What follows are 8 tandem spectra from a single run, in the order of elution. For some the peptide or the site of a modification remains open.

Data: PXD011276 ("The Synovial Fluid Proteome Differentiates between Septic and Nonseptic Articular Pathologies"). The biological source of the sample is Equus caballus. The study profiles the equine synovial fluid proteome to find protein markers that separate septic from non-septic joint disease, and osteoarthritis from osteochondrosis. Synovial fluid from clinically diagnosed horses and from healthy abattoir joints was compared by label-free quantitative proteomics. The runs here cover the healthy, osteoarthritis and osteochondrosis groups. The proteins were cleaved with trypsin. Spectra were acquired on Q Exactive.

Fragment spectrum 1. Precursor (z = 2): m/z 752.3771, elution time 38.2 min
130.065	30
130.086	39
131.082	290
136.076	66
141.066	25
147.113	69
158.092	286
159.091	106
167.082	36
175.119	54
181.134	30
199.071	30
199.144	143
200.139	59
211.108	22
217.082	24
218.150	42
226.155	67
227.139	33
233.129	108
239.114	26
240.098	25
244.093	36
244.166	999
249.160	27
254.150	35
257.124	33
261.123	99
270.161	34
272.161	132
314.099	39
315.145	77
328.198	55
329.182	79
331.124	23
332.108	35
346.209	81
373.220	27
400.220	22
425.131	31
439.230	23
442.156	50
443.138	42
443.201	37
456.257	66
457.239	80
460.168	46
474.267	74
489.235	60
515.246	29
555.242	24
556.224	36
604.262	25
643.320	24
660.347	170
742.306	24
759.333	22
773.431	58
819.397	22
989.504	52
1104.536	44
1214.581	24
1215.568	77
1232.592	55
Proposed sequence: (cam)-TIQDSEIWQQAK (0.65); alternatively none of these (0.35)
Neutral mass: 1502.740 Da
What each peak is:
130.065	30	unknown
130.086	39	y1-NH3
131.082	290	a1
136.076	66	unknown
141.066	25	unknown
147.113	69	y1
158.092	286	unknown
159.091	106	immonium W
167.082	36	unknown
175.119	54	unknown
181.134	30	unknown
199.071	30	int SE-H2O
199.144	143	unknown
200.139	59	y2-H2O
211.108	22	unknown
217.082	24	int SE
218.150	42	y2
226.155	67	unknown
227.139	33	unknown
233.129	108	unknown
239.114	26	unknown
240.098	25	unknown
244.093	36	int QD
244.166	999	a2
249.160	27	unknown
254.150	35	b2-H2O
257.124	33	int QQ
261.123	99	unknown
270.161	34	unknown
272.161	132	b2
314.099	39	int DSE-H2O
315.145	77	int WQ
328.198	55	y3-H2O
329.182	79	y3-NH3
331.124	23	int QDS
332.108	35	int DSE
346.209	81	y3
373.220	27	unknown
400.220	22	b3
425.131	31	unknown
439.230	23	unknown
442.156	50	unknown
443.138	42	unknown
443.201	37	int WQQ
456.257	66	y4-H2O
457.239	80	y4-NH3
460.168	46	int QDSE
474.267	74	y4
489.235	60	unknown
515.246	29	b4
555.242	24	unknown
556.224	36	unknown
604.262	25	unknown
643.320	24	y5-NH3
660.347	170	y5
742.306	24	unknown
759.333	22	unknown
773.431	58	y6
819.397	22	unknown
989.504	52	y8
1104.536	44	y9
1214.581	24	y10-H2O
1215.568	77	y10-NH3
1232.592	55	y10

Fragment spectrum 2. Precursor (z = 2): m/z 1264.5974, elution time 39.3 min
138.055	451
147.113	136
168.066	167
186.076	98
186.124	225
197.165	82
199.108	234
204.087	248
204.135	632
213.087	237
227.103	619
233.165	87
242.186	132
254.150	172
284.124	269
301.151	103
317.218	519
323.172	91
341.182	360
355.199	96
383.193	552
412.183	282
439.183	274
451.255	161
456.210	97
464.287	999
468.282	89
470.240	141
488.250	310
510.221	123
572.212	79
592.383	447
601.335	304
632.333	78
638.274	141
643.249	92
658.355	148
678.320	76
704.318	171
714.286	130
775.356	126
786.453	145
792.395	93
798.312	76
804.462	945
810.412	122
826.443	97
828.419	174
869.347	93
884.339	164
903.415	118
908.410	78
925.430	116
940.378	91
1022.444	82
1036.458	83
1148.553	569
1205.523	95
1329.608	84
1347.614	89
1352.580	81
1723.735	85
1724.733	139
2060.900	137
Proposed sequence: unidentified
Neutral mass: 2527.180 Da

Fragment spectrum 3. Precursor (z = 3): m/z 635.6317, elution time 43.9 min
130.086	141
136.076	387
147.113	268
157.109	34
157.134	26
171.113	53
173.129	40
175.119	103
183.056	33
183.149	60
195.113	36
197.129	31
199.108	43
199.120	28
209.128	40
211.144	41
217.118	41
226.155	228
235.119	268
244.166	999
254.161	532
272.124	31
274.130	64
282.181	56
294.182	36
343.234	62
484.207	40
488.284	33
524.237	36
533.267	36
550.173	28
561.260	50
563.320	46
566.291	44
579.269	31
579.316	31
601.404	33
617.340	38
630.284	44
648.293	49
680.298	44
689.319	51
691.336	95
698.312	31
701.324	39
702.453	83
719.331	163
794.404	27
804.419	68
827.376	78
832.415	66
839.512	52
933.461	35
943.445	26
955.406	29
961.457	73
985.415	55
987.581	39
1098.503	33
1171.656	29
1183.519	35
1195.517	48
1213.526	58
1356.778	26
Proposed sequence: RPC(cam)FSALELDEGYVPK with an aluminium ion in place of three protons (+23.958 Da); the site is not settled (0.90)
Protein's organism: Equus caballus
Neutral mass: 1903.873 Da
What each peak is:
130.086	141	y1-NH3
136.076	387	immonium Y
147.113	268	y1
157.109	34	unknown
157.134	26	unknown
171.113	53	unknown
173.129	40	unknown
175.119	103	unknown
183.056	33	unknown
183.149	60	unknown
195.113	36	unknown
197.129	31	int VP
199.108	43	unknown
199.120	28	unknown
209.128	40	unknown
211.144	41	unknown
217.118	41	unknown
226.155	228	y2-H2O
235.119	268	unknown
244.166	999	y2
254.161	532	b2
272.124	31	unknown
274.130	64	unknown
282.181	56	unknown
294.182	36	unknown
343.234	62	y3
484.207	40	b8-H2O(2+)
488.284	33	y4-H2O
524.237	36	unknown
533.267	36	a4
550.173	28	unknown
561.260	50	b4
563.320	46	y5
566.291	44	unknown
579.269	31	unknown
579.316	31	unknown
601.404	33	unknown
617.340	38	unknown
630.284	44	b5-H2O
648.293	49	b5
680.298	44	unknown
689.319	51	unknown
691.336	95	a6
698.312	31	unknown
701.324	39	b6-H2O
702.453	83	unknown
719.331	163	b6
794.404	27	unknown
804.419	68	a7
827.376	78	unknown
832.415	66	b7
839.512	52	unknown
933.461	35	unknown
943.445	26	unknown
955.406	29	unknown
961.457	73	unknown
985.415	55	b8
987.581	39	unknown
1098.503	33	b9
1171.656	29	unknown
1183.519	35	unknown
1195.517	48	b10-H2O
1213.526	58	b10
1356.778	26	unknown

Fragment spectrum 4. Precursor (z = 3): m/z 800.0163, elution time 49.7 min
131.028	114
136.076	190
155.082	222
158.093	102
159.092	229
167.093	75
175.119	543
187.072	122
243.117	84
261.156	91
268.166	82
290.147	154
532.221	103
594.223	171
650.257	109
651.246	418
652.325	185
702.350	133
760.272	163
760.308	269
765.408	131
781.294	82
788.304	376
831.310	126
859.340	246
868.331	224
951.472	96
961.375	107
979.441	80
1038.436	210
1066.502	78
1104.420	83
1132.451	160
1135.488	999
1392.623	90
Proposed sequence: M(ox)YSVN(-nh3)GHAFGSLPGLSMC(cam)AEDR (0.70); alternatively none of these (0.30)
Neutral mass: 2397.027 Da
What each peak is:
131.028	114	unknown
136.076	190	immonium Y
155.082	222	int PG
158.093	102	y1-NH3
159.092	229	unknown
167.093	75	unknown
175.119	543	y1
187.072	122	unknown
243.117	84	unknown
261.156	91	unknown
268.166	82	int LPG
290.147	154	y2
532.221	103	b10(2+)
594.223	171	b5
650.257	109	y5
651.246	418	b6
652.325	185	unknown
702.350	133	unknown
760.272	163	unknown
760.308	269	a7
765.408	131	unknown
781.294	82	y6
788.304	376	b7
831.310	126	unknown
859.340	246	b8
868.331	224	y7
951.472	96	unknown
961.375	107	unknown
979.441	80	unknown
1038.436	210	y9
1066.502	78	unknown
1104.420	83	unknown
1132.451	160	b11-H2O
1135.488	999	y10
1392.623	90	y13

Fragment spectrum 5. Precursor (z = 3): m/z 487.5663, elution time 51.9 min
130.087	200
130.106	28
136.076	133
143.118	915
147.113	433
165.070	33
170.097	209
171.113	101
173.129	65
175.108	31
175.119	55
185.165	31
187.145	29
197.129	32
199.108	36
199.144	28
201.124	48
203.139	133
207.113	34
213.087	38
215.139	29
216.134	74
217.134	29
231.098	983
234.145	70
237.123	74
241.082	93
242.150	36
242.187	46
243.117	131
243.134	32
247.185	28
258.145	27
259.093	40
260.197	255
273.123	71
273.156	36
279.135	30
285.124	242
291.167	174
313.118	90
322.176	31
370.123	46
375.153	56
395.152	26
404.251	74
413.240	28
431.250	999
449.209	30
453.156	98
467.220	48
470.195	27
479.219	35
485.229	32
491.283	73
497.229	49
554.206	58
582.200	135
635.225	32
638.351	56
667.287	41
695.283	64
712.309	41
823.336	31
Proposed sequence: GIEEELQFSLGSK with an aluminium ion in place of three protons (+23.958 Da); the site is not settled (0.90)
Protein's organism: Equus caballus
Neutral mass: 1459.677 Da
What each peak is:
130.087	200	y1-NH3
130.106	28	unknown
136.076	133	unknown
143.118	915	a2
147.113	433	y1
165.070	33	unknown
170.097	209	unknown
171.113	101	b2
173.129	65	int SL-CO
175.108	31	unknown
175.119	55	unknown
185.165	31	unknown
187.145	29	unknown
197.129	32	unknown
199.108	36	unknown
199.144	28	unknown
201.124	48	int SL
203.139	133	unknown
207.113	34	unknown
213.087	38	unknown
215.139	29	int EL-CO
216.134	74	y2-H2O
217.134	29	unknown
231.098	983	int EE-CO
234.145	70	y2
237.123	74	unknown
241.082	93	int EE-H2O
242.150	36	int LQ
242.187	46	unknown
243.117	131	unknown
243.134	32	int EL
247.185	28	unknown
258.145	27	int SLG
259.093	40	int EE
260.197	255	unknown
273.123	71	unknown
273.156	36	y3-H2O
279.135	30	unknown
285.124	242	unknown
291.167	174	y3
313.118	90	unknown
322.176	31	unknown
370.123	46	unknown
375.153	56	unknown
395.152	26	unknown
404.251	74	y4
413.240	28	unknown
431.250	999	y8-H2O(2+)
449.209	30	unknown
453.156	98	b4
467.220	48	unknown
470.195	27	unknown
479.219	35	unknown
485.229	32	unknown
491.283	73	y5
497.229	49	unknown
554.206	58	a5
582.200	135	b5
635.225	32	unknown
638.351	56	y6
667.287	41	a6
695.283	64	b6
712.309	41	unknown
823.336	31	b7

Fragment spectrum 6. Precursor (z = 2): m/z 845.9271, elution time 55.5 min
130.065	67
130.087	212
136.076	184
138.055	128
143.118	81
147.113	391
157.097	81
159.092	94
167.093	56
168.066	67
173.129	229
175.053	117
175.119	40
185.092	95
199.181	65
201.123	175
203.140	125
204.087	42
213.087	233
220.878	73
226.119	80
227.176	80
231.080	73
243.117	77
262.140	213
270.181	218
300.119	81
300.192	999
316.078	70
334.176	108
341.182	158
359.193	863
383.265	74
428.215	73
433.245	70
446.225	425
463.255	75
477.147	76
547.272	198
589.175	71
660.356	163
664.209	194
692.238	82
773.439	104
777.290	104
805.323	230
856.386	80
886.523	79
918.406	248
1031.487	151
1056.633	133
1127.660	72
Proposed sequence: M(ox)T(-h2o)MDSAGLLLLTSPDK (0.40); alternatively M(ox)TMD(-h2o)SAGLLLLTSPDK (0.35); alternatively M(ox)TMDS(-h2o)AGLLLLTSPDK (0.05); alternatively none of these (0.20)
Protein's organism: Equus caballus
Neutral mass: 1689.840 Da
What each peak is under the best match:
130.065	67	unknown
130.087	212	y1-NH3
136.076	184	unknown
138.055	128	unknown
143.118	81	unknown
147.113	391	y1
157.097	81	int SP-CO
159.092	94	unknown
167.093	56	unknown
168.066	67	unknown
173.129	229	unknown
175.053	117	unknown
175.119	40	unknown
185.092	95	int SP
199.181	65	int LL-CO
201.123	175	unknown
203.140	125	unknown
204.087	42	unknown
213.087	233	int PD
220.878	73	unknown
226.119	80	unknown
227.176	80	int LL
231.080	73	b2
243.117	77	unknown
262.140	213	y2
270.181	218	unknown
300.119	81	int SPD
300.192	999	unknown
316.078	70	unknown
334.176	108	unknown
341.182	158	y3-H2O
359.193	863	y3
383.265	74	unknown
428.215	73	y4-H2O
433.245	70	unknown
446.225	425	y4
463.255	75	unknown
477.147	76	b4
547.272	198	y5
589.175	71	unknown
660.356	163	y6
664.209	194	unknown
692.238	82	b7
773.439	104	y7
777.290	104	unknown
805.323	230	b8
856.386	80	unknown
886.523	79	y8
918.406	248	b9
1031.487	151	b10
1056.633	133	y10
1127.660	72	y11

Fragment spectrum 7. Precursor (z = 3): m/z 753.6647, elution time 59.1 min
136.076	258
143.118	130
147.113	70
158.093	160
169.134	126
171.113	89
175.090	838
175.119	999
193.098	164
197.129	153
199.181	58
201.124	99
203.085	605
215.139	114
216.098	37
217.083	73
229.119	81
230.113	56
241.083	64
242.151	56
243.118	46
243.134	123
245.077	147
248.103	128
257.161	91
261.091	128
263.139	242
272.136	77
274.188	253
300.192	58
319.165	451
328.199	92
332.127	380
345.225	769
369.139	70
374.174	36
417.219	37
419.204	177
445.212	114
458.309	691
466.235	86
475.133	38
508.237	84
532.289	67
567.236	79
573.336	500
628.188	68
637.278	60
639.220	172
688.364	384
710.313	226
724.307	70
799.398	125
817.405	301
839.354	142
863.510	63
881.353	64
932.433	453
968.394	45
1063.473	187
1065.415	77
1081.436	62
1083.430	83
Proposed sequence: no reliable match
Neutral mass: 2257.972 Da

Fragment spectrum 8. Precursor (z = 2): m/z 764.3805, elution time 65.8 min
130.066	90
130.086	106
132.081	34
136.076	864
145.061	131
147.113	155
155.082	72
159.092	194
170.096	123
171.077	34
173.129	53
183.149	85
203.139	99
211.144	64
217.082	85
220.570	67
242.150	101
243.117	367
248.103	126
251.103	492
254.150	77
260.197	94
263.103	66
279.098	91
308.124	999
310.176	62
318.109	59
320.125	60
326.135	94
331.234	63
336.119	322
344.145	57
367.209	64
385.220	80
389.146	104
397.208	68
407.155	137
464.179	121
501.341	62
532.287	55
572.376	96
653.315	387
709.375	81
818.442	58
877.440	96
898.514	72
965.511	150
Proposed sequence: (cam)-DYAGVFMDAGLALK (0.60); alternatively D(cam)YAGVFMDAGLALK (0.10); alternatively none of these (0.30)
Neutral mass: 1526.746 Da
What each peak is under the best match:
130.066	90	unknown
130.086	106	y1-NH3
132.081	34	unknown
136.076	864	immonium Y
145.061	131	a1
147.113	155	y1
155.082	72	unknown
159.092	194	unknown
170.096	123	unknown
171.077	34	unknown
173.129	53	unknown
183.149	85	unknown
203.139	99	unknown
211.144	64	unknown
217.082	85	unknown
220.570	67	unknown
242.150	101	int AGL
243.117	367	unknown
248.103	126	unknown
251.103	492	unknown
254.150	77	unknown
260.197	94	y2
263.103	66	unknown
279.098	91	unknown
308.124	999	a2
310.176	62	unknown
318.109	59	b2-H2O
320.125	60	unknown
326.135	94	unknown
331.234	63	y3
336.119	322	b2
344.145	57	unknown
367.209	64	unknown
385.220	80	unknown
389.146	104	b3-H2O
397.208	68	unknown
407.155	137	b3
464.179	121	b4
501.341	62	y5
532.287	55	unknown
572.376	96	y6
653.315	387	unknown
709.375	81	unknown
818.442	58	y8
877.440	96	unknown
898.514	72	unknown
965.511	150	y9